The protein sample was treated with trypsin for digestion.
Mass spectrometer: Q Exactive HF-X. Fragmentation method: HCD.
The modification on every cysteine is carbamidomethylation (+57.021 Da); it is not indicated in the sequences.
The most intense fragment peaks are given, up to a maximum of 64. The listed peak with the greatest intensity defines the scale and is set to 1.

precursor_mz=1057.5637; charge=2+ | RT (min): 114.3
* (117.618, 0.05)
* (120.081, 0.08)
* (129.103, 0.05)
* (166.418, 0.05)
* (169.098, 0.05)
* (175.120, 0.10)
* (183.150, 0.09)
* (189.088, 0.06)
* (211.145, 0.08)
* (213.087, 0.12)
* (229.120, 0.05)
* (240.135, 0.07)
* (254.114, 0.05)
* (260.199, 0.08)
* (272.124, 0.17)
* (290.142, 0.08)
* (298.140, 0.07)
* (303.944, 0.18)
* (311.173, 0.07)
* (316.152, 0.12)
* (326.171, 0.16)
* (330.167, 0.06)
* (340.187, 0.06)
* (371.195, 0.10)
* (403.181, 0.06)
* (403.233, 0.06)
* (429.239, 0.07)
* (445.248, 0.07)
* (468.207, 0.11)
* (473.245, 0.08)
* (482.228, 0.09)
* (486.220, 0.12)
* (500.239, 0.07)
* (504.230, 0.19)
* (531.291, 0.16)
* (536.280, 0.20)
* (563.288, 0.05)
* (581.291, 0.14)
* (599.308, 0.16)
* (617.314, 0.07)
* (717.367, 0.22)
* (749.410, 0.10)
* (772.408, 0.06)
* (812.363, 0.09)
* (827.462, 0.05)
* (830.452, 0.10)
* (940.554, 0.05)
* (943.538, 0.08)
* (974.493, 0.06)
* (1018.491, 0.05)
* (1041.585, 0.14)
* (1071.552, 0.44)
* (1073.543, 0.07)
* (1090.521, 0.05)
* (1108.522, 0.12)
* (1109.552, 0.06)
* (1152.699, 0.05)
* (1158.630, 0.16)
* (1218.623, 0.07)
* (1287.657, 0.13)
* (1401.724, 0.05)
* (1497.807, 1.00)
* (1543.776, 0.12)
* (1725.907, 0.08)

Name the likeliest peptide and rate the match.
- TSTVDLPIESQLLWQLDR [0.99]

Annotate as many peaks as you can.
175.120 y1 | 183.150 int. LP-CO | 189.088 b2 | 211.145 int. LP | 229.120 int. DL | 272.124 b3-H2O | 290.142 y2 | 298.140 int. TVD-H2O | 316.152 int. TVD | 326.171 int. DLP | 330.167 int. IES | 340.187 int. PIE | 371.195 b4-H2O | 403.181 int. STVD | 403.233 y3 | 486.220 b5-H2O | 504.230 b5 | 531.291 y4 | 599.308 b6-H2O | 617.314 b6 | 717.367 y5 | 749.410 y12^2 | 827.462 b8 | 830.452 y6 | 943.538 y7 | 1158.630 y9 | 1287.657 y10 | 1497.807 y12 | 1725.907 y14
Apparently also in the isolation window: TSSGGSFVATNVPAAAPIPDLFPPCQITDLK, 3+, precursor 1057.87. Ions: 260.199 y2 | 974.493 y8 | 1071.552 y9 | 1108.522 b12 | 1218.623 y10 | 1543.776 y13